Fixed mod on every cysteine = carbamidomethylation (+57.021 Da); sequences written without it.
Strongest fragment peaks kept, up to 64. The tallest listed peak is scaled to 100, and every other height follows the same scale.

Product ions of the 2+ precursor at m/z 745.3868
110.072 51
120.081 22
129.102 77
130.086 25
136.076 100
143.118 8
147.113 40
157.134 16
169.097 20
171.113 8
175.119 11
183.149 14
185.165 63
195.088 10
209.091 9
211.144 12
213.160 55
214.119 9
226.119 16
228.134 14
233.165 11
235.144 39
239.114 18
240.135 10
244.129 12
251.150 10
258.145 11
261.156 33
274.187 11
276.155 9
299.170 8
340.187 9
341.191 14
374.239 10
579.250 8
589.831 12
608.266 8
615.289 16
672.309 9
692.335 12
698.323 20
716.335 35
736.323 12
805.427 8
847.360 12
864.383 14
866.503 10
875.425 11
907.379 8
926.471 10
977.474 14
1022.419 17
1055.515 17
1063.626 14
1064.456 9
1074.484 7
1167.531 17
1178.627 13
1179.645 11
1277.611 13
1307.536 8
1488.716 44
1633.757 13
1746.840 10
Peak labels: 129.102 [y1-H2O], 130.086 [y1-NH3], 147.113 [y1], 185.165 [a2], 213.160 [b2], 258.145 [y2-H2O], 276.155 [y2], 608.266 [y4], 736.323 [y5], 847.360 [y6-NH3], 864.383 [y6], 977.474 [y7], 1277.611 [y10]
Top hit: LVVNSIQQW[Dioxidation]NEK
Posterior probability: 0.85
Other possibilities: anything else - 0.15
Mods: dioxidation on W9
Molecular formula: C65H104N18O22
Monoisotopic mass: 1488.7573 Da
Mass error: +1.2 ppm
Backbone bonds with an ion: 7 of 11
Precursor neutral mass: 1488.759 Da
Order not fixed by the main ion series: L1-V2, V3-S5, W9-N10

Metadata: Species listed for the study: Spodoptera frugiperda and Trichoplusia ni. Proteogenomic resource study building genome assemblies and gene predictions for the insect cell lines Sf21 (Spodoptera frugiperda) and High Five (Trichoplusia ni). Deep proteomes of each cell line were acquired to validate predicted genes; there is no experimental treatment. The sample: strain: Sf21; material: cells; extract: tryptic peptides, high pH reversed-phase prefractionated; method: MaxQuant Andromeda peak list, HCD FTMS. The protease used was trypsin. Where isotope peaks gave a fragment's charge, it was converted to its singly charged m/z.